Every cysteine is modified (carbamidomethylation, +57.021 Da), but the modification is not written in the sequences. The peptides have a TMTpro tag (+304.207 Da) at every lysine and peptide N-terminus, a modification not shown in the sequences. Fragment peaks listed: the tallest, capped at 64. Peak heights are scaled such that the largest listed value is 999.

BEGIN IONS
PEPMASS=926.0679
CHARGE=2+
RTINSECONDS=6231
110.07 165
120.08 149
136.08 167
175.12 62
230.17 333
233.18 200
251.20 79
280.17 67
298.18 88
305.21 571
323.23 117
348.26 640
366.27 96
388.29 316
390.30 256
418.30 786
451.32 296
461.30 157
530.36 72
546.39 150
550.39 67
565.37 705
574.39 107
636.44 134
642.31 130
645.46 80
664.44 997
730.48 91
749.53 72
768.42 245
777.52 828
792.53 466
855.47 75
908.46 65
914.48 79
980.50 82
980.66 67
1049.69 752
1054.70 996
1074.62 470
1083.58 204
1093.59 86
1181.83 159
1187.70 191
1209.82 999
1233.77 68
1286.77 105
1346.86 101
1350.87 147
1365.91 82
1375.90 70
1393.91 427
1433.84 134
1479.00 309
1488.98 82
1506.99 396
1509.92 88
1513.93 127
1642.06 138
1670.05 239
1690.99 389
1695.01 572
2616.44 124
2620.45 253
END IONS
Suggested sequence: LFVIKPSLYY 0.99
Mass error: +0.5 ppm
Fragment ions: 1209.82 (b5), 664.44 (b3), 777.52 (b4), 418.30 (b1), 565.37 (b2), 305.21 (tag ion), 1074.62 (y6), 792.53 (int(FVIK)), 1393.91 (b7), 1506.99 (b8), 1479.00 (a8), 390.30 (a1), 1670.05 (b9), 1187.70 (y7), 136.08 (Imm-Y), 1181.83 (a5), 546.39 (int(IK)), 120.08 (Imm-F), 1642.06 (a9), 1433.84 (y9), 636.44 (a3), 642.31 (y5), 1286.77 (y8), 730.48 (int(IKPS)), 298.18 (int(PSL)), 1488.98 (b8-H2O), 1365.91 (a7), 645.46 (int(VIK)), 530.36 (int(KP)), 749.53 (a4), 1375.90 (b7-H2O), 280.17 (int(PSL-H2O))

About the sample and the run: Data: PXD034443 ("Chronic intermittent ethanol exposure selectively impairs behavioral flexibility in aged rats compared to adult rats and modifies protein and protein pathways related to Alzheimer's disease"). The material is from Rattus norvegicus. Experimental condition: material: hippocampus; time: young adult (8 weeks old at start); tmt mix: ethanol gavage and water gavage rats; fraction: 8. Cleavage enzyme: trypsin. The measurements were made on Q Exactive HF.